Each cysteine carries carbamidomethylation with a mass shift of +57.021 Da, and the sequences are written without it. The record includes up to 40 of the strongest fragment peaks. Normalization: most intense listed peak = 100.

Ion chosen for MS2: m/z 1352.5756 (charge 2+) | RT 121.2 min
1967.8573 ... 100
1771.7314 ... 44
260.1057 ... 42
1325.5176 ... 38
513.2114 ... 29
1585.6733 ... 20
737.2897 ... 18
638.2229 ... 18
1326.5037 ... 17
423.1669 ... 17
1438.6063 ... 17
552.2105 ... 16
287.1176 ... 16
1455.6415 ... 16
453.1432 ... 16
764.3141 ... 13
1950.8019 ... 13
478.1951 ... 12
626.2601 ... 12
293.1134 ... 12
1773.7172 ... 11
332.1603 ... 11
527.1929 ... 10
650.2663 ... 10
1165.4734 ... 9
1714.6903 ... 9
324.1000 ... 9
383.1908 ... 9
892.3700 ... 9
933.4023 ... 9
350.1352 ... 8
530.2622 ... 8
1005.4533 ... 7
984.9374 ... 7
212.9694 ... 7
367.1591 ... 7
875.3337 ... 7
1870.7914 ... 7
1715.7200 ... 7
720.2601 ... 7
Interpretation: VCYEGQPVGEFICCLQNHPEHM (very strong)
PTMs: only the fixed ones
Monoisotopic mass: 2703.1338 Da
Mass error: +1.0 ppm
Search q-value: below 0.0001
Source protein: Glycerol-3-phosphate dehydrogenase [NAD(+)], cytoplasmic (Gpd1, O35077)
Residues: 328-349
Neutral mass: 2703.137 Da
Stretches of unproven order: V1-C2, G5-Q6, P19-E20, H21-M22
Peak labels: 287.1176 -> y2 | 513.2114 -> y4 | 650.2663 -> y5 | 764.3141 -> y6 | 892.3700 -> y7 | 1005.4533 -> y8 | 1165.4734 -> y9 | 1325.5176 -> y10 | 1438.6063 -> y11 | 1585.6733 -> y12 | 1714.6903 -> y13 | 1771.7314 -> y14 | 1870.7914 -> y15 | 1967.8573 -> y16 | 260.1057 -> b2 | 423.1669 -> b3 | 552.2105 -> b4 | 737.2897 -> b6 | 933.4023 -> b8 | 875.3337 -> y7-NH3 | 1950.8019 -> y16-NH3 | 720.2601 -> b6-NH3 | 293.1134 -> internal YE | 324.1000 -> internal CY | 350.1352 -> internal YEG | 383.1908 -> internal PVGE | 453.1432 -> internal CYE | 478.1951 -> internal YEGQ | 530.2622 -> internal PVGEF

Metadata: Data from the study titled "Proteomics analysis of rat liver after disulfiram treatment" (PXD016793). Sample organism: Rattus norvegicus. Experimental condition: strain: Sprague-Dawley; material: liver; treatment: disulfiram; dose: 100 mg/kg body weight; medium: standard diet; time: 12 weeks. Protein digestion was performed with trypsin. Instrument used: Q Exactive. Fragmentation used: HCD.